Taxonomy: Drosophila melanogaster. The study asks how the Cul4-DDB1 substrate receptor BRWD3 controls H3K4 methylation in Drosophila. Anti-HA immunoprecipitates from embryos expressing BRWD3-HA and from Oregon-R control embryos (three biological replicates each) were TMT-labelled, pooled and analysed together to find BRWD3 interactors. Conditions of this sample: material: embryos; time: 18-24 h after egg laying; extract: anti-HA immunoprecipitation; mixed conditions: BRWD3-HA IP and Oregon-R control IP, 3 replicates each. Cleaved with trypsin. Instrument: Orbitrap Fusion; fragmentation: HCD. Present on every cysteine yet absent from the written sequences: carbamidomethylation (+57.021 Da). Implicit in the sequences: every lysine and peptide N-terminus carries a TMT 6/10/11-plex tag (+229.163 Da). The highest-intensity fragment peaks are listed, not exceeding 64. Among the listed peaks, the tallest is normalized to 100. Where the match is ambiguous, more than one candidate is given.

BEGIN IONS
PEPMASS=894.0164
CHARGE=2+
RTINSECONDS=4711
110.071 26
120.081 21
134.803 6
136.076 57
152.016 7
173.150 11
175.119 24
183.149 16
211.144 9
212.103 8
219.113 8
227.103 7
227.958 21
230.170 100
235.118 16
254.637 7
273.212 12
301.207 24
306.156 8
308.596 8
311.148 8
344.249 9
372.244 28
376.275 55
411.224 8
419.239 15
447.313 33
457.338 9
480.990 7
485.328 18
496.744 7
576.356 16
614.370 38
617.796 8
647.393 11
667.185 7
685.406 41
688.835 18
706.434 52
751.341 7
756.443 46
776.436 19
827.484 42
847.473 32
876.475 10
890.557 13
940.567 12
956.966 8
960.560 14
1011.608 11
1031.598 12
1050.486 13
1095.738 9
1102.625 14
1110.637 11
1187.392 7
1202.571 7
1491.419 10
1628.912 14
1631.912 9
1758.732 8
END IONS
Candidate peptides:
#1 AALEAAAIAEAEAK 0.99
Modifications: only the fixed ones
Formula: C73[13C]8H137N17[15N]2O25
Error: -3.3 ppm
Residues the ladder does not order: none
Explained peaks: 376.275 y1 | 447.313 y2 | 576.356 y3 | 647.393 y4 | 776.436 y5 | 847.473 y6 | 960.560 y7 | 1031.598 y8 | 1102.625 y9 | 301.207 b1 | 372.244 b2 | 485.328 b3 | 614.370 b4 | 685.406 b5 | 756.443 b6 | 827.484 b7 | 940.567 b8 | 1011.608 b9 | 273.212 a1 | 344.249 a2 | 457.338 a3 | 230.170 tag ion